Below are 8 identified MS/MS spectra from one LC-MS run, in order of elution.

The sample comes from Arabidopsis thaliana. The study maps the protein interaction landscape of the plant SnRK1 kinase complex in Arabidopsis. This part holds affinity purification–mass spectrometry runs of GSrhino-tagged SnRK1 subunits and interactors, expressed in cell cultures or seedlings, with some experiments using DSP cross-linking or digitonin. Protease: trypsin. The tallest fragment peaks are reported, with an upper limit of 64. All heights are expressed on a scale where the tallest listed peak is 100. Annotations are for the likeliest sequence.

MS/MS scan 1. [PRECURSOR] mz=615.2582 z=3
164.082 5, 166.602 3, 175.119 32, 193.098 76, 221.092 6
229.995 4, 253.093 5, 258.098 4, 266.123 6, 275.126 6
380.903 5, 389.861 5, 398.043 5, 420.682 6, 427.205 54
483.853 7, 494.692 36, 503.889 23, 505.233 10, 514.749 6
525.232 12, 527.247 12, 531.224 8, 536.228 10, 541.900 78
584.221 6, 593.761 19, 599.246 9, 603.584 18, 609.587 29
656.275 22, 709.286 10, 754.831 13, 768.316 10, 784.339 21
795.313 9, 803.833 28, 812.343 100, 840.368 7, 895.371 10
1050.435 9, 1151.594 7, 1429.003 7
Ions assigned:
  175.119 y1
  193.098 a2
  221.092 b2
  253.093 int(DH)
  266.123 int(QH)
  275.126 int(HH)
  427.205 y3
  525.232 y9^2
  541.900 y14^3
  593.761 y10^2
  599.246 y5
  609.587 parent-17^3
  656.275 y6
  709.286 b13^2
  754.831 y13^2
  784.339 y7
  795.313 b7
  803.833 y14-17^2
  812.343 y14^2
  895.371 y8-17
Top hit: GYN[+0.9840]GQHHHQQGGDHDR
Chance of being right: 0.99
Bonds covered: 9 of 15

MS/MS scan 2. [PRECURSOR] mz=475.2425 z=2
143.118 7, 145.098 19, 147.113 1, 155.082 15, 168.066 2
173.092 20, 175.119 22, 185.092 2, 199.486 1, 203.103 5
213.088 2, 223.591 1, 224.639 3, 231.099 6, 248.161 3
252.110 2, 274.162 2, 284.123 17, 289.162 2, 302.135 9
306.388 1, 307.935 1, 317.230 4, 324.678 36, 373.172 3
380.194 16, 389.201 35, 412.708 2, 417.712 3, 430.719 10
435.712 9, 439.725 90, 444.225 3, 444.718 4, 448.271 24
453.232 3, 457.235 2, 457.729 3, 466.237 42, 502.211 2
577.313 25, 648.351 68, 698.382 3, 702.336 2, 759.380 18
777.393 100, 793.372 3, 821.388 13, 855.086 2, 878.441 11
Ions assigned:
  145.098 a2
  155.082 b2-18
  173.092 b2
  175.119 y1
  203.103 int(TE-28)
  213.088 int(TE-18)
  231.099 int(TE)
  284.123 b3-18
  289.162 y4^2
  302.135 b3
  317.230 y2
  324.678 y5^2
  373.172 b4
  380.194 y6-18^2
  389.201 y6^2
  430.719 y7-18^2
  439.725 y7^2
  448.271 y3
  466.237 parent-18^2
  502.211 b5
  577.313 y4
  648.351 y5
  759.380 y6-18
  777.393 y6
  878.441 y7
Top hit: ATEAEMK[+14.0157]R
Chance of being right: 0.90
Bonds covered: 7 of 7
Protein's organism: Arabidopsis thaliana

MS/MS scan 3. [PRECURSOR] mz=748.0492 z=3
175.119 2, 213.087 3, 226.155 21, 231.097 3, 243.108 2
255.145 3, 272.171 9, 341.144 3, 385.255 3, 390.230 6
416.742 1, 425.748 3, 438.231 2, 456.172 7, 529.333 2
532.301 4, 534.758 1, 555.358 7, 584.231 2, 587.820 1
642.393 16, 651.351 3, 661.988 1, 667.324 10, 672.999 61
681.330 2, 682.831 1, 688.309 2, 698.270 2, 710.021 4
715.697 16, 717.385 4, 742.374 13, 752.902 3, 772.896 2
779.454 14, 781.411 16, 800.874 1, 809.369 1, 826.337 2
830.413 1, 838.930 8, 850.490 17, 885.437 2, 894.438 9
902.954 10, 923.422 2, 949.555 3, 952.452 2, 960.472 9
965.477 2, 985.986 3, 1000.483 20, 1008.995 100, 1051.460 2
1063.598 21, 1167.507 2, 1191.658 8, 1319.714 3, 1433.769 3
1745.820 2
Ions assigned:
  175.119 y1
  213.087 int(PD)
  226.155 b2
  243.108 int(NQ)
  255.145 y2-17
  272.171 y2
  341.144 int(PDQ)
  385.255 y3
  390.230 y7^2
  416.742 y8-18^2
  425.748 y8^2
  438.231 b4
  456.172 int(PDQD)
  532.301 y11^2
  555.358 y5
  584.231 int(PDQDGA)
  587.820 y12-17^2
  642.393 y6
  651.351 y13-18^2
  672.999 y20^3
  688.309 b14-17^2
  715.697 y21^3
  717.385 y14^2
  742.374 parent-17^3
  752.902 y15^2
  772.896 y16-17^2
  779.454 y7
  781.411 y16^2
  800.874 b16^2
  809.369 b8
  830.413 y17-17^2
  838.930 y17^2
  850.490 y8
  894.438 y18-17^2
  902.954 y18^2
  923.422 b9
  949.555 y9
  960.472 y19^2
  985.986 b20^2
  1000.483 y20-17^2
  1008.995 y20^2
  1063.598 y11
  1191.658 y12
  1319.714 y13
  1433.769 y14
Top hit: PKPDQDGANQQGGVAHSGLLPR
Chance of being right: 0.99
Bonds covered: 19 of 21

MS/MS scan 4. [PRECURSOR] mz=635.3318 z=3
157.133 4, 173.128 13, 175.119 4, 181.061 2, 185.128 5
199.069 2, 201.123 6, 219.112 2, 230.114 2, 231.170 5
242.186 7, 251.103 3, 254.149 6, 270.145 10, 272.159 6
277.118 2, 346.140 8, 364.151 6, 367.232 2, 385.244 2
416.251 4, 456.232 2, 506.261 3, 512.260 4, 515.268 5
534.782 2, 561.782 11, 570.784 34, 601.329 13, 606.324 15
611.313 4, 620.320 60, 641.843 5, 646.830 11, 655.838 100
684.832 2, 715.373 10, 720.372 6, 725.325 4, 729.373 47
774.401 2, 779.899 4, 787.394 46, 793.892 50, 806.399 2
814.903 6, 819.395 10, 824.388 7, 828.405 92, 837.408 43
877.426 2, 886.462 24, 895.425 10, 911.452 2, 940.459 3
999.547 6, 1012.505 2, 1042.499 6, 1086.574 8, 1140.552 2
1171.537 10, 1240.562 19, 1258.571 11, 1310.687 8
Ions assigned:
  173.128 int(SL-28)
  201.123 int(SL)
  219.112 int(AF)
  230.114 int(TQ)
  231.170 y2
  242.186 int(LK)
  270.145 b3-18
  277.118 int(FE)
  346.140 int(FES-18)
  364.151 int(FES)
  416.251 b4
  456.232 b9^2
  561.782 b11-18^2
  570.784 b11^2
  606.324 y17^3
  611.313 b12-18^2
  620.320 b12^2
  646.830 b13-18^2
  655.838 b13^2
  720.372 b14-18^2
  729.373 b14^2
  774.401 b8
  793.892 b15^2
  828.405 b16-18^2
  837.408 b16^2
  911.452 b9
  1012.505 b10
Top hit: SSLKPSSSHTQVAFESIV
Chance of being right: 0.99
Bonds covered: 11 of 17
Protein's organism: Arabidopsis thaliana

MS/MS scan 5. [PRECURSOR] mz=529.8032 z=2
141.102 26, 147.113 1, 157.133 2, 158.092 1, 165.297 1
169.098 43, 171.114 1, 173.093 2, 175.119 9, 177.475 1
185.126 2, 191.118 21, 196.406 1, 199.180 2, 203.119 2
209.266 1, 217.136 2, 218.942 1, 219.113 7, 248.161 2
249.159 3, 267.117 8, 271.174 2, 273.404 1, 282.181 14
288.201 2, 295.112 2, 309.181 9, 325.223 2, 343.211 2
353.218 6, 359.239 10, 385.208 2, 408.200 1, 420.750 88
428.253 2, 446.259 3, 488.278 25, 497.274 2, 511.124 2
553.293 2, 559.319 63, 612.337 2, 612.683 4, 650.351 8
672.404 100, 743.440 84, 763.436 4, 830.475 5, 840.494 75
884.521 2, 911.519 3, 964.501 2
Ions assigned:
  141.102 int(AP-28)
  158.092 y1-17
  169.098 int(AP)
  175.119 y1
  191.118 a2
  219.113 b2
  271.174 y2-17
  282.181 int(PAL)
  288.201 y2
  353.218 int(APAL)
  359.239 y3
  385.208 int(ALAE)
  420.750 y8^2
  488.278 y4
  553.293 int(PALAEA)
  559.319 y5
  672.404 y6
  743.440 y7
  840.494 y8
Top hit: FAPALAEALR
Chance of being right: 0.99
Bonds covered: 8 of 9
Protein's organism: Arabidopsis thaliana

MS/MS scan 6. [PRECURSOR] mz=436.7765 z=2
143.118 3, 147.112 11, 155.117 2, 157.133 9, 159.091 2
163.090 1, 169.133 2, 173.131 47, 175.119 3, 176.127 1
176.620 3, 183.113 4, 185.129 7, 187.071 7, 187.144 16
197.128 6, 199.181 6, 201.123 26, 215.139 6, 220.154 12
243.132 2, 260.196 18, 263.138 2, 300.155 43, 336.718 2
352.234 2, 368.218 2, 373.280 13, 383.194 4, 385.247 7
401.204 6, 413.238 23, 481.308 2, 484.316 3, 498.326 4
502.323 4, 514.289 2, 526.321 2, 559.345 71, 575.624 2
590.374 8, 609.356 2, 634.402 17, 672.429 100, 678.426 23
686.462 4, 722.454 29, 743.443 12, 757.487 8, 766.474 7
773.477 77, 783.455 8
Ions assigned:
  147.112 y1
  173.131 a2
  183.113 b2-18
  187.071 int(GE)
  187.144 int(TI-28)
  197.128 int(TI-18)
  201.123 b2
  215.139 int(TI)
  243.132 int(EL)
  260.196 y2
  300.155 int(IGE)
  336.718 y6^2
  373.280 y3
  401.204 int(TIGE)
  413.238 int(IGEL)
  484.316 y4-18
  502.323 y4
  559.345 y5
  672.429 y6
  773.477 y7
Top hit: VTIGELLK
Chance of being right: 0.99
Bonds covered: 7 of 7

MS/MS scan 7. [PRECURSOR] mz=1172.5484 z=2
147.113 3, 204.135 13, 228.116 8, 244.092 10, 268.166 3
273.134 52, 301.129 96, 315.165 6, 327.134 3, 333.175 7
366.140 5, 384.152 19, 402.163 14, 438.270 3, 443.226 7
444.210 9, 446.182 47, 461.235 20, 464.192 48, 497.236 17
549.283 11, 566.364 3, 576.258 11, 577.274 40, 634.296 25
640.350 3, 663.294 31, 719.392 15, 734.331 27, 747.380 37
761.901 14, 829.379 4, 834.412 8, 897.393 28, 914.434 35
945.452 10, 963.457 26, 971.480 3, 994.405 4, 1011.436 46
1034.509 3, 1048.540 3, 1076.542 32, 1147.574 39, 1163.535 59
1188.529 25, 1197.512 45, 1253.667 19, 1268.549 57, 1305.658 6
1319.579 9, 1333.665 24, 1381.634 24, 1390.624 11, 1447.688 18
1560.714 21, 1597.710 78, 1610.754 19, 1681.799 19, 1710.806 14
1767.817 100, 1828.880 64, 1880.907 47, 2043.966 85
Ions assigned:
  147.113 y1
  244.092 b2
  384.152 b4-18
  402.163 b4
  497.236 b5-18
  829.379 y8
  914.434 y18^2
  1188.529 y11
  1319.579 y12
  1390.624 y13
  1560.714 y15
Top hit: NEGTIPGIGIAMPFDASSQGDHK at M+2
Chance of being right: 0.85
Bonds covered: 9 of 22

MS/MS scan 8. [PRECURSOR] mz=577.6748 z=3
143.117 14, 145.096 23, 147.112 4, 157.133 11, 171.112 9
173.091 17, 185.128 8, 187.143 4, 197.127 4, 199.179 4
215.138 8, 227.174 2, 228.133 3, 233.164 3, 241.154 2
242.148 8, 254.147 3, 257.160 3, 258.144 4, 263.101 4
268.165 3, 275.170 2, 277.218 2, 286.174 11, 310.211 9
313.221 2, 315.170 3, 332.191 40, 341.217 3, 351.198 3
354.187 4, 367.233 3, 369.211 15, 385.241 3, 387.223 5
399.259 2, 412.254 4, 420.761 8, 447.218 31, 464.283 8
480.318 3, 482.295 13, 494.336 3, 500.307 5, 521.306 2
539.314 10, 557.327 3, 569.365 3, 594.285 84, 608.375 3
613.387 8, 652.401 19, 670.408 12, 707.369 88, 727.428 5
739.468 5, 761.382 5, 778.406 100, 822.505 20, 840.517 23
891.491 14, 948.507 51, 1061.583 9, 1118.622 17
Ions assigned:
  147.112 y1
  187.143 a2
  197.127 b2-18
  215.138 b2
  258.144 y2-18
  369.211 b4-18
  387.223 b4
  464.283 b9^2
  482.295 b5-18
  500.307 b5
  521.306 y9-18^2
  539.314 b6-18
  557.327 b6
  652.401 b7-18
  670.408 b7
  727.428 b14^2
Top hit: TITALGLKEAKDLVEK at M+2
Chance of being right: 0.85
Not ruled out: TIATLGLKEAKDLVEK at M+2 [0.10]
Bonds covered: 8 of 15
Protein's organism: Arabidopsis thaliana